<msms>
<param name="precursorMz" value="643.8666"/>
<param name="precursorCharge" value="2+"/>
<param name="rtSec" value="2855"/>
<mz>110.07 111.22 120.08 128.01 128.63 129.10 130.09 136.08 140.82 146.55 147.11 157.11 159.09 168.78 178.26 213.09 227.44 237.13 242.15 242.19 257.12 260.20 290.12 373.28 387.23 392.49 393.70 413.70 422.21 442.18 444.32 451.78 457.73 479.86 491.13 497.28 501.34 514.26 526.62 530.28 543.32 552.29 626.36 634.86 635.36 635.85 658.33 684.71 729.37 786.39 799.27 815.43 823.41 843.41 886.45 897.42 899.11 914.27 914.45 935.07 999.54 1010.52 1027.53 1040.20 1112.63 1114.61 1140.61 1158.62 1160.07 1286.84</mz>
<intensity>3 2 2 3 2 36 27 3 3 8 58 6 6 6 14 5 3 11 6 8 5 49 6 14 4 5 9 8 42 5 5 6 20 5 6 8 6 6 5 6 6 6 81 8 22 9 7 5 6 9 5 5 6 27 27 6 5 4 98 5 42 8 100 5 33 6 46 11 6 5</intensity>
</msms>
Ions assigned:
* 147.11 = y1
* 260.20 = y2
* 373.28 = y3
* 444.32 = y4
* 501.34 = y5
* 530.28 = b4
* 658.33 = b5
* 786.39 = b6
* 393.70 = b6++
* 843.41 = b7
* 422.21 = b7++
* 914.45 = b8
* 457.73 = b8++
* 1027.53 = b9
* 1140.61 = b10
* 129.10 = y1-H2O
* 130.09 = y1-NH3
* 242.19 = y2-H2O
* 413.70 = b7-NH3++
* 897.42 = b8-NH3
* 1010.52 = b9-NH3
* 886.45 = a8
* 999.54 = a9
* 1112.63 = a10
* 634.86 = precursor-H2O++
* 635.36 = precursor-NH3++
* 242.15 = int GAL
* 257.12 = int QQ
Proposed sequence: RLMEQQGALLK (high)
Calculated monoisotopic mass: 1285.7176 Da
Matched intensity: 70%
Source protein: Outer dense fiber protein 2 (ODF2, Q5BJF6)
Position in protein: 285-295
Observed mass: 1285.719 Da

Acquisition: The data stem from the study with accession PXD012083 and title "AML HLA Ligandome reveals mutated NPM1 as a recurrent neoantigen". Biological source: Homo sapiens. Conditions of this sample: clinical group: acute myeloid leukemia; extract: HLA-bound peptides (immunoprecipitation). The peptides were analyzed without enzymatic digestion. Fragmentation type: HCD.